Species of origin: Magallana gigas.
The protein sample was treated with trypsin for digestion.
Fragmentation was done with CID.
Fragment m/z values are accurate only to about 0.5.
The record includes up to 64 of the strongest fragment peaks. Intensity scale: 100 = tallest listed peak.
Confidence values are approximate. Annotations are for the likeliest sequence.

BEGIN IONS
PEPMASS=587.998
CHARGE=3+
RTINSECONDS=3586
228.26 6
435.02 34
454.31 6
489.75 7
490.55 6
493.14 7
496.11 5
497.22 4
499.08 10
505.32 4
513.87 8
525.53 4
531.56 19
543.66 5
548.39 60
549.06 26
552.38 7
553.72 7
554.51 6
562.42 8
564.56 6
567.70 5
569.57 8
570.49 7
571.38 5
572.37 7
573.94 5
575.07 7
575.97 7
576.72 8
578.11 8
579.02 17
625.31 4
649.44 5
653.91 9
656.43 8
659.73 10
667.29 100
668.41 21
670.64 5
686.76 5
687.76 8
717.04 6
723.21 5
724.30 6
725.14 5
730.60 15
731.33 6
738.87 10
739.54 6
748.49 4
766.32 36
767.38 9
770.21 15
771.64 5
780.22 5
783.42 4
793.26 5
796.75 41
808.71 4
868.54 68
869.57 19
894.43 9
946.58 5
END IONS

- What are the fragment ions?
  435.02 → y8++
499.08 → y9++
531.56 → y14+++
548.39 → y10++
552.38 → b5
553.72 → b10++
656.43 → y6
667.29 → b6
668.41 → b6 M+1
670.64 → y12++
738.87 → y13++
766.32 → b7
767.38 → b7 M+1
796.75 → y14++
868.54 → y8
869.57 → y8 M+1
894.43 → b8

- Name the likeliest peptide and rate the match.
  1. AVDHEDVKPDILILGK [99%]

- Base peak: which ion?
  m/z 667.29 is labelled b6, which refers to the first 6 residues (AVDHED), charge 1+.